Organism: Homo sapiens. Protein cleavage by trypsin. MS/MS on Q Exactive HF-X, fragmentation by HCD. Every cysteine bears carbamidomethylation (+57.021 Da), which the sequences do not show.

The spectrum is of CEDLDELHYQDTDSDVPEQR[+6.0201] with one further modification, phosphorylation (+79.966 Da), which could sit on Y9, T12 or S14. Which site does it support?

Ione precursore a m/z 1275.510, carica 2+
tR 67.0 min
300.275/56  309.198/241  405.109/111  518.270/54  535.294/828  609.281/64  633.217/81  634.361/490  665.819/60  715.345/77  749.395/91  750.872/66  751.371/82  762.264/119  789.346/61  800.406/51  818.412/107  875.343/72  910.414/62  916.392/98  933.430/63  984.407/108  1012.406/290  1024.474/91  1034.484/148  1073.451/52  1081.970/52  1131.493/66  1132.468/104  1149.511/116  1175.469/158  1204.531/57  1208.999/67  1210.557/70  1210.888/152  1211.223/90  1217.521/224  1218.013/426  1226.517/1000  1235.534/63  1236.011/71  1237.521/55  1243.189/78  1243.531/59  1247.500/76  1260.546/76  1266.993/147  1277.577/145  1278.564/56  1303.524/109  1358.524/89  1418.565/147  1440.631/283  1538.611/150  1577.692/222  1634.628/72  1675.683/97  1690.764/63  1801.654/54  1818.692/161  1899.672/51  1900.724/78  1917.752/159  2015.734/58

The modification sits at S14, so the peptide is CEDLDELHYQDTDS[+79.9663]DVPEQR[+6.0201]. Ion(s) y_7 at 916.392 and b_13 at 1634.628: match for S14, no match for T12. The signal assigned to b_9 at 1175.469, b_10 at 1303.524 and b_11 at 1418.565 is compatible with S14 and not with Y9.

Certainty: 99%
Annotated peaks: 309.198 = y_2; 405.109 = b_3; 518.270 = y_4-NH3; 535.294 = y_4; 633.217 = b_5; 634.361 = y_5; 749.395 = y_6; 762.264 = b_6; 789.346 = y_13-H3PO4²⁺; 818.412 = y_7-H3PO4; 875.343 = b_7; 910.414 = y_15-H3PO4²⁺; 916.392 = y_7; 933.430 = y_8-H3PO4; 984.407 = a_8; 1012.406 = b_8; 1024.474 = y_17-H3PO4²⁺; 1034.484 = y_9-H3PO4; 1073.451 = y_17²⁺; 1081.970 = y_18-H3PO4²⁺; 1132.468 = y_9; 1149.511 = y_10-H3PO4; 1175.469 = b_9; 1226.517 = precursor-H3PO4²⁺; 1247.500 = y_10; 1266.993 = precursor-NH3²⁺; 1277.577 = y_11-H3PO4; 1303.524 = b_10; 1358.524 = y_11-NH3; 1418.565 = b_11; 1440.631 = y_12-H3PO4; 1538.611 = y_12; 1577.692 = y_13-H3PO4; 1634.628 = b_13; 1675.683 = y_13; 1690.764 = y_14-H3PO4; 1801.654 = b_14; 1818.692 = b_15-H3PO4; 1917.752 = b_16-H3PO4; 2015.734 = b_16